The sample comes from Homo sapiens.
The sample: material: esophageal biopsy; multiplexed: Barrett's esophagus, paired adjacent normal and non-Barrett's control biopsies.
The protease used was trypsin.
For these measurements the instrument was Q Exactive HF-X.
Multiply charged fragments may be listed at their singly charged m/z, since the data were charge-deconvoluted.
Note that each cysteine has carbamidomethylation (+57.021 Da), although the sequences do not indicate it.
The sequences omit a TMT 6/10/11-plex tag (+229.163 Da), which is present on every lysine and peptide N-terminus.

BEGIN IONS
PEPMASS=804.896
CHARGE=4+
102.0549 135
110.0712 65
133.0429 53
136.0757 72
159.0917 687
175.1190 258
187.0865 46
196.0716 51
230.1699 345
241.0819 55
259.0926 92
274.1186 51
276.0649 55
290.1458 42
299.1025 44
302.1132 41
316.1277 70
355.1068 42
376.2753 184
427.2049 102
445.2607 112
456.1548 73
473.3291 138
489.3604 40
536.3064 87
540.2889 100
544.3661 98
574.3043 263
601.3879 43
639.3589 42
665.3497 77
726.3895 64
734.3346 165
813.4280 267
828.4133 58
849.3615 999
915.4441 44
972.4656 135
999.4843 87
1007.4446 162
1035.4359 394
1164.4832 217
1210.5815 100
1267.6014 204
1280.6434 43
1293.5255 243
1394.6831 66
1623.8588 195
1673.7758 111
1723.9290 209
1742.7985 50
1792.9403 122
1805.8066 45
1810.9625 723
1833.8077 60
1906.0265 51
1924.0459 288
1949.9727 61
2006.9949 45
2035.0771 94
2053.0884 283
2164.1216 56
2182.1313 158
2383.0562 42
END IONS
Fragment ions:
849.3615 → b5
1810.9625 → y15
159.0917 → imm(W)
1035.4359 → b6
230.1699 → intact tag
1924.0459 → y16
2053.0884 → y17
813.4280 → y7
574.3043 → b3
175.1190 → y1
1293.5255 → b8
1164.4832 → b7
1723.9290 → y14
1267.6014 → y12
734.3346 → b4
1007.4446 → a6
2182.1313 → y18
102.0549 → imm(E)
1792.9403 → y15-18
445.2607 → b2
427.2049 → y3
540.2889 → y4
1210.5815 → y11
544.3661 → internal-SVK
2035.0771 → y17-18
259.0926 → internal-EE
999.4843 → y9
316.1277 → internal-WE
110.0712 → imm(H)
726.3895 → y6
1949.9727 → b12
828.4133 → y20(3+)
2164.1216 → y18-18
241.0819 → internal-EE-18
276.0649 → internal-CD
133.0429 → imm(C(cam))
274.1186 → internal-DW-28
1906.0265 → y16-18
2006.9949 → b13
601.3879 → internal-SVKG
639.3589 → y5
290.1458 → y2
302.1132 → internal-DW
Hits:
1) SQECDWEEISVKGPNGESSVIHDR	almost certain
Modifications: only the fixed ones